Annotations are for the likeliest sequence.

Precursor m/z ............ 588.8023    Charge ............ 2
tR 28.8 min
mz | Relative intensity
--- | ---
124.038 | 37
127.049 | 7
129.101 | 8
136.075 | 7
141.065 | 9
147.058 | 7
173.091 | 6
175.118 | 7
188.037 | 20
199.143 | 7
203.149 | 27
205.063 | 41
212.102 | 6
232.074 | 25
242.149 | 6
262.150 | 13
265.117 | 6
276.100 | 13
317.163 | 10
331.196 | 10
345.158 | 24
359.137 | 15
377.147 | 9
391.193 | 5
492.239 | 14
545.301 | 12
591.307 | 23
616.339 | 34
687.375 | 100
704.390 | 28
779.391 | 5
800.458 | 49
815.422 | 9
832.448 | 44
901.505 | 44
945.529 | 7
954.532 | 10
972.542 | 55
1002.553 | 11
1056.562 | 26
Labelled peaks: 175.118 y1, 262.150 y2, 391.193 y3, 492.239 y4, 591.307 y5, 704.390 y6, 832.448 y7, 945.529 y8, 1002.553 y9, 232.074 b2, 345.158 b3, 815.422 y7-NH3, 147.058 a1, 317.163 a3, 242.149 internal IQ
Best match: C(+71.04)GIQLVTESR - 0.90
Mods: propionamide on C1; Precursor error: -5.8 ppm; Share of listed intensity explained: 29%; Bond coverage: 9 of 9; Neutral mass: 1175.590 Da; Order not shown by the fragments: none

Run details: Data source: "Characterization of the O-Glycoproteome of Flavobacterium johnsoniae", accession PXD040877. The sample analysed here came from Flavobacterium johnsoniae UW101. Conditions of this sample: strain: UW101; material: soluble fraction; extract: SDS-PAGE gel bands, trypsin digest. Peptides were produced with trypsin as the protease. Note that the instrument was Orbitrap Fusion Lumos.